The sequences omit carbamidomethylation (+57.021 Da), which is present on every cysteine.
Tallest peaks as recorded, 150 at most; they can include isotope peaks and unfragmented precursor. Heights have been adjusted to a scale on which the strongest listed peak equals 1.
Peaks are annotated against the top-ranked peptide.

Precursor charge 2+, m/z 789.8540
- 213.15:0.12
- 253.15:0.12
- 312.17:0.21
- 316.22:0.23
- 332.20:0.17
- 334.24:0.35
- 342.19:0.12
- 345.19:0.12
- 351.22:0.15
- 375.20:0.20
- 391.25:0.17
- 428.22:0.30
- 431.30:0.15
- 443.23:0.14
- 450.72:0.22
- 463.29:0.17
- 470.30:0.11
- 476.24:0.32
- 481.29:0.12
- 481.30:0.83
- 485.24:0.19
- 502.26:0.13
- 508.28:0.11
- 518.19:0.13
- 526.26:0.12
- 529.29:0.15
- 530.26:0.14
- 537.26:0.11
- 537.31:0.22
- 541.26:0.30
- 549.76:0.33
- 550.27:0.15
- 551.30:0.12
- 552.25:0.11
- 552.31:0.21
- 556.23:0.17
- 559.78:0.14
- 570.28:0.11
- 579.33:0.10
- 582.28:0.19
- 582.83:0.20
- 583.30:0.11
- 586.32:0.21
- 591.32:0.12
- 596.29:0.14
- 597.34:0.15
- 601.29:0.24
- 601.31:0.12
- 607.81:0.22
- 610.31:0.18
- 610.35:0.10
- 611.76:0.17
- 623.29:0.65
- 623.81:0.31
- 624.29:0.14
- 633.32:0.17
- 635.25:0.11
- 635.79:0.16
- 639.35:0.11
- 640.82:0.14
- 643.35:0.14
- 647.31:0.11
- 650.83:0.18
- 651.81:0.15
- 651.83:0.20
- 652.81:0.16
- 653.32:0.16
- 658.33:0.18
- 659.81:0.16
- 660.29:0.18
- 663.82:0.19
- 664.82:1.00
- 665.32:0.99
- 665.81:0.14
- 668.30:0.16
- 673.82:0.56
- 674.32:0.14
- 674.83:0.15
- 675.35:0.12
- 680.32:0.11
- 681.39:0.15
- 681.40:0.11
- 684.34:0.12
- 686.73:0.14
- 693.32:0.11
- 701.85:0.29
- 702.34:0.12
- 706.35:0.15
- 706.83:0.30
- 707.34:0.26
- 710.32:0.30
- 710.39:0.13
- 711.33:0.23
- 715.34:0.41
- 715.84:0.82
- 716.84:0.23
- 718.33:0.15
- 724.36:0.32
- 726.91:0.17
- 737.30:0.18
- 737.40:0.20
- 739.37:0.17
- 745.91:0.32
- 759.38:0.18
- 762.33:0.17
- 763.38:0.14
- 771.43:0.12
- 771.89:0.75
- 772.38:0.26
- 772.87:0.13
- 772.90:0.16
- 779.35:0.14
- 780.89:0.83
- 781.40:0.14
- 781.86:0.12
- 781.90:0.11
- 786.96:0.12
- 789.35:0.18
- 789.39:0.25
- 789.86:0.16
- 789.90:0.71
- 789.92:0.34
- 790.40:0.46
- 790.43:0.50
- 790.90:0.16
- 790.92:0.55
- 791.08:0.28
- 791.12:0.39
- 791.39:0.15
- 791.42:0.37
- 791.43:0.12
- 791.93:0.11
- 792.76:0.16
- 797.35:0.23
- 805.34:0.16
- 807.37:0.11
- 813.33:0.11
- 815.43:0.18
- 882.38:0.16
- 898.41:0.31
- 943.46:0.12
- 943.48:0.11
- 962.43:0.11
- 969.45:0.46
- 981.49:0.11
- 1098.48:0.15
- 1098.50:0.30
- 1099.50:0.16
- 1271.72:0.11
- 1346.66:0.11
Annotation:
- y3 +TTL, 334.24
- y4 +F, 481.30
- y5 +E, 610.31
- y6 +A, 681.39
- b6, 552.31
- b7 +A, 623.29
- b8 +S, 710.32
- b9 +S, 797.35
- b10 +T, 898.41
- b11 +A, 969.45
- b12 +E, 1098.50
- b12²⁺, 549.76
- b14 +FT, 1346.66
- b14²⁺, 673.82
- y3-H2O, 316.22
- y4-H2O, 463.29
- b8-NH3, 693.32
- b9-H2O, 779.35
- parent-H2O²⁺, 780.89
- b12 M+1, 1099.50
Candidates, best first:
#1 NHADGGASSTAEFTTL	0.99
Modifications: none | Chemical formula: C65H99N19O27 | Calculated monoisotopic mass: 1577.6958 Da | Precursor error: -1.5 ppm | Intensity explained: 20% | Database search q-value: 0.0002 | Species: Saccharomyces cerevisiae | Measured neutral mass: 1577.693 Da | Peptide ends: one end was not made by the enzyme | Order taken from the database: N1-G6, T15-L16

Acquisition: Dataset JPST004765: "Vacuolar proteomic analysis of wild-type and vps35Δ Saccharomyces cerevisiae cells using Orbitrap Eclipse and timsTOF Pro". Sample source (organism): Saccharomyces cerevisiae. Vacuoles isolated from stationary-phase yeast cells; label-free LC-MS/MS acquired on Orbitrap Eclipse and timsTOF Pro for cross-validation. Sample details: strain: BY4741; material: isolated vacuoles; genotype: wild type; time: stationary phase. Digestion was done with trypsin. The fragment scans are low resolution (about ±0.5 m/z).